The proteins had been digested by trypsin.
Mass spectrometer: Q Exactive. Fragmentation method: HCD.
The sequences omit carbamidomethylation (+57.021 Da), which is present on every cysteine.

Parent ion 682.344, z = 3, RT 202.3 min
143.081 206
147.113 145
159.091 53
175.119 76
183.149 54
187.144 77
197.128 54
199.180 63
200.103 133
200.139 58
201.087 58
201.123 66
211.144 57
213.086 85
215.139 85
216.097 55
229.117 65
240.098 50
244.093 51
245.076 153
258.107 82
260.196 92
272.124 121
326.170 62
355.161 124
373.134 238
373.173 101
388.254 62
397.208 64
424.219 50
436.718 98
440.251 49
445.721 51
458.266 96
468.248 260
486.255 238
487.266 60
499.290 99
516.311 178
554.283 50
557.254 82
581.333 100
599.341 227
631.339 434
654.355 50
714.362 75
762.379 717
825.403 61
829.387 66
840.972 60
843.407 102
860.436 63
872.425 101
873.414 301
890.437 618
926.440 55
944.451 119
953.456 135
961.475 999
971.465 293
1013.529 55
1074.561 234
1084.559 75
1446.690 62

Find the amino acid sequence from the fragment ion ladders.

Taking the precursor at m/z 682.344 with its charge of 3+, we get a neutral mass of 2044.010 Da.

Take water plus a proton (19.018) as the start and read the y series from the C-terminus:
y1 147.113: +128.095 = K
y2 260.196: +113.083 = L/I
y3 388.254: +128.058 = Q
y4 516.311: +128.057 = Q
y5 631.339: +115.028 = D
y6 762.379: +131.040 = M
y7 890.437: +128.058 = Q
y8 961.475: +71.038 = A
y9 1074.561: +113.086 = L/I
y? 1446.690: +372.129 = a gap of unknown composition
From the final y ion to the whole peptide (MH+): 598.33 = a gap of unknown composition

The b-ion series, read from the N-terminus, with a start of 1.007 (one proton):
b2 143.081: +142.074 = maybe A + A
b3 272.124: +129.043 = E
b4 373.173: +101.049 = T
b5 486.255: +113.082 = L/I
b6 599.341: +113.086 = L/I
b7 714.362: +115.021 = D
b8 843.407: +129.045 = E
b9 971.465: +128.058 = Q
b10 1084.559: +113.094 = L/I

That gives <142.074>ETLLDEQLAQMDQQLK; these steps do not settle the rest. L is written for L/I.

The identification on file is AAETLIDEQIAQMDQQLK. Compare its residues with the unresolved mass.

- AA: calculated 142.074, observed 142.074
Peptide mass: 2044.015 Da (calculated).

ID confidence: high
Fragment annotation:
143.081  b2
147.113  y1
187.144  internal-TL-CO
197.128  internal-TL-H2O
200.103  internal-AQ
201.087  internal-AE
201.123  internal-ID-CO
215.139  internal-TL
216.097  internal-DQ-CO
229.117  internal-ID
240.098  internal-EQ-H2O
244.093  internal-DQ
245.076  internal-DE
258.107  internal-EQ
260.196  y2
272.124  b3
355.161  b4-H2O
373.134  internal-DEQ
373.173  b4
388.254  y3
436.718  y7-H2O^2+
445.721  y7^2+
468.248  b5-H2O
486.255  b5
499.290  y4-NH3
516.311  y4
581.333  b6-H2O
599.341  b6
631.339  y5
714.362  b7
762.379  y6
825.403  b8-H2O
843.407  b8
872.425  y7-H2O
873.414  y7-NH3
890.437  y7
944.451  y8-NH3
953.456  b9-H2O
961.475  y8
971.465  b9
1074.561  y9
1084.559  b10
1446.690  y12